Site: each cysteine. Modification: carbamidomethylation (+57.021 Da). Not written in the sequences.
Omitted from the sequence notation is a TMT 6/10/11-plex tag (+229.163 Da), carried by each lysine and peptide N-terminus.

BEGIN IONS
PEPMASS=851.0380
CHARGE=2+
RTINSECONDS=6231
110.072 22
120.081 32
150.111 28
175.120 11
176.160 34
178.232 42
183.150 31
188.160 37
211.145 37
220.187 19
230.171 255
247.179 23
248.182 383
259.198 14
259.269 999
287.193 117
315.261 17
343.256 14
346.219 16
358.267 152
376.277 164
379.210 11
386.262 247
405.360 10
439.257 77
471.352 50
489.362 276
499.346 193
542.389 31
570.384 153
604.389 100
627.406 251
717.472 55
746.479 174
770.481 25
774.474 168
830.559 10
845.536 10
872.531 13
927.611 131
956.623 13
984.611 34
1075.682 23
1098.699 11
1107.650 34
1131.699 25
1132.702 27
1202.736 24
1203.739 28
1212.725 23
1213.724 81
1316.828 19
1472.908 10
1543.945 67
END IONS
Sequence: GVLAGFPLIDIK
Confidence: 99%
PTMs: only the fixed ones | Theoretical neutral mass: 1700.0642 Da | Mass error: -1.6 ppm | Matched intensity: 60% | Cleavages seen: 11 of 11 | Taxon: Bacillus subtilis | Specificity: one end was not made by the enzyme | Residues whose order the peaks leave open: none
Assigned peaks:
* 489.362 = y2
* 230.171 = tag ion
* 627.406 = b5
* 386.262 = b2
* 499.346 = b3
* 746.479 = a6
* 774.474 = b6
* 376.277 = y1
* 570.384 = b4
* 358.267 = a2
* 927.611 = y6
* 287.193 = b1
* 604.389 = y3
* 439.257 = int(PLID)
* 717.472 = y4
* 471.352 = a3
* 211.145 = int(PL)
* 984.611 = b8
* 120.081 = immonium F
* 542.389 = a4
* 183.150 = int(PL-CO)
* 1203.739 = y9 M+1
* 1132.702 = y8 M+1
* 1131.699 = y8
* 1202.736 = y9
* 1212.725 = b10
* 259.198 = a1
* 956.623 = a8
* 830.559 = y5

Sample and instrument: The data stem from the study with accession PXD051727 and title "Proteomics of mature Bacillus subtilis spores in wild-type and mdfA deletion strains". The sample was obtained from Bacillus subtilis PY79. Sample details: strain: PY79; material: mature spores; extract: high pH reversed-phase peptide fraction; fraction: 8. Peptides were generated by digestion with trypsin. The instrument was Orbitrap Fusion.